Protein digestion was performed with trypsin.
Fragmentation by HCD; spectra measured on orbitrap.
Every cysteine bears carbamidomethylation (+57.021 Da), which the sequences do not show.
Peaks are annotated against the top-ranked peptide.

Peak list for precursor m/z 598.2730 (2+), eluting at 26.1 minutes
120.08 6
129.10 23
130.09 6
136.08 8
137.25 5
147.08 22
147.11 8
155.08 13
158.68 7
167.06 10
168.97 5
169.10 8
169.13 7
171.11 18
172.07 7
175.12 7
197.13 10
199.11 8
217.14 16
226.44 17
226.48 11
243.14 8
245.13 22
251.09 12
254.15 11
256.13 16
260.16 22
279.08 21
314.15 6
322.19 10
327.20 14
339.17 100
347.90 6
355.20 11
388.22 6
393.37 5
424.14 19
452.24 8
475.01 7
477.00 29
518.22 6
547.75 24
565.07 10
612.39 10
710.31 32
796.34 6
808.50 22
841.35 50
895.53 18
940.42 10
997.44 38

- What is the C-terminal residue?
  Arginine (R)

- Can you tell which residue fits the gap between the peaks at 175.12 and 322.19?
  Gap of 147.07 observed, consistent with residue mass 147.07 for phenylalanine (F).

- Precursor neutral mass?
  Mass (neutral) 1194.531 Da, computed as (m/z − 1.00728) × 2.

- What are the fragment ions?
  175.12 y1, 322.19 y2, 710.31 y6, 841.35 y7, 940.42 y8, 997.44 y9, 547.75 y10++, 199.11 b2, 256.13 b3, 355.20 b4, 171.11 a2, 327.20 a4, 254.15 int. PGV, 120.08 F immonium

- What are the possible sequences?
  TPGVMGSDEFR (confidence 99%)

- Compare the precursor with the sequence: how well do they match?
  Against the calculated m/z of 598.2742, the error is -2.1 ppm.

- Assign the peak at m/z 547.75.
  The peak at m/z 547.75 is assigned to y10++, which represents the last 10 residues (PGVMGSDEFR), charge 2+.